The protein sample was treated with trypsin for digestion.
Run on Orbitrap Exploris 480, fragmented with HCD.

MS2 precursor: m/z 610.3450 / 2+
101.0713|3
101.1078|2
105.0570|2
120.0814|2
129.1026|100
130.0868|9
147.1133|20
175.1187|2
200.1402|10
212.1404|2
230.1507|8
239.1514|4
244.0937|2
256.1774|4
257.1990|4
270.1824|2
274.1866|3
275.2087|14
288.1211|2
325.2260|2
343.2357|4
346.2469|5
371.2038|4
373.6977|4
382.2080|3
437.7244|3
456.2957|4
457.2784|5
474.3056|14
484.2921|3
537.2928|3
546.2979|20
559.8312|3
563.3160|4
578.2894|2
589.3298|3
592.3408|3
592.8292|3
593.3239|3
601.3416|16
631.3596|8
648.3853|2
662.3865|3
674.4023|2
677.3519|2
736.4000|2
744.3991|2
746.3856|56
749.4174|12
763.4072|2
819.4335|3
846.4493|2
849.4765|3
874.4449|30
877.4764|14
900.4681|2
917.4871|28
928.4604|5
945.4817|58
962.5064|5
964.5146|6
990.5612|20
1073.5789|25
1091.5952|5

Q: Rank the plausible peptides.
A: VRDLFDQAKK
Confidence: 99%
Other candidates: none close

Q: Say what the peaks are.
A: [(101.0713, "immonium Q"), (101.1078, "immonium K"), (120.0814, "immonium F"), (129.1026, "y1-H2O"), (130.0868, "y1-NH3"), (147.1133, "y1"), (200.1402, "internal-AK"), (239.1514, "b2-NH3"), (244.0937, "internal-DQ"), (256.1774, "b2"), (257.1990, "y2-H2O"), (275.2087, "y2"), (346.2469, "y3"), (371.2038, "b3"), (373.6977, "b6++"), (437.7244, "b7++"), (456.2957, "y4-H2O"), (457.2784, "y4-NH3"), (474.3056, "y4"), (484.2921, "b4"), (537.2928, "b9++"), (589.3298, "y5"), (601.3416, "p-H2O++"), (631.3596, "b5"), (736.4000, "y6"), (746.3856, "b6"), (846.4493, "a7"), (849.4765, "y7"), (874.4449, "b7"), (917.4871, "a8"), (928.4604, "b8-NH3"), (945.4817, "b8"), (964.5146, "y8"), (1073.5789, "b9")]

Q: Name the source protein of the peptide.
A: ATP-dependent zinc metalloprotease FtsH (ftsH, A0A1M6DXY9, Desulfofundulus thermosubterraneus), residues 240 to 249.

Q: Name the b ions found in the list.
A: b2, b3, b4, b5, b6, b7, b8 and b9.

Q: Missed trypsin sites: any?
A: 2 found, after R2 and K9.